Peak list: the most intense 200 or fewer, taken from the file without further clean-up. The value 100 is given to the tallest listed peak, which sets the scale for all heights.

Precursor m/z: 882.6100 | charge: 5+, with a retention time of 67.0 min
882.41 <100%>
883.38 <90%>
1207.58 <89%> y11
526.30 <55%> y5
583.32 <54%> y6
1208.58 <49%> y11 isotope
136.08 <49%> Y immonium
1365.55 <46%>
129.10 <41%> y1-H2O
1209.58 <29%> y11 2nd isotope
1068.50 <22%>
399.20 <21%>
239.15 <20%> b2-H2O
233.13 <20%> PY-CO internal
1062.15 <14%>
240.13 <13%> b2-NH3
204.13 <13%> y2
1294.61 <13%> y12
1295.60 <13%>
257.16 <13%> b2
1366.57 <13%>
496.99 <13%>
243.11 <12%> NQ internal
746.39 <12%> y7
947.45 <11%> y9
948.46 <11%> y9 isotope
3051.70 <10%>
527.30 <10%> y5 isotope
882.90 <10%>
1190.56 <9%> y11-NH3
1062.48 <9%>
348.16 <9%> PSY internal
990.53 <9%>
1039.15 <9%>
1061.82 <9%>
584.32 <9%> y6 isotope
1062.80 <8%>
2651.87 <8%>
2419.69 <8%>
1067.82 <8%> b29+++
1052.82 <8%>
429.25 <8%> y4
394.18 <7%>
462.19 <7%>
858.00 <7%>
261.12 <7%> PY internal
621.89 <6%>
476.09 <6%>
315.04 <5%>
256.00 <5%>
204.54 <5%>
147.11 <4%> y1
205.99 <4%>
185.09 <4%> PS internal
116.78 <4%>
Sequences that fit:
1) KQPHGGQQKPSYGSGYQSHQGQQQSYNQSPYSNYGPPQGK with an M+1 precursor (about even, 55%)
2) KQPHGGQQ(+0.98)KPSYGSGYQSHQGQQQSYNQSPYSNYGPPQGK (less likely, 10%)
3) KQPHGGQ(+0.98)QKPSYGSGYQSHQGQQQSYNQSPYSNYGPPQGK (less likely, 10%)

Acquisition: The sample was sourced from Homo sapiens. Conditions of this sample: strain: HEK293T; material: cells; method: Q Exactive, data-dependent MS/MS. The proteins were cleaved with trypsin. Dissociation method: HCD.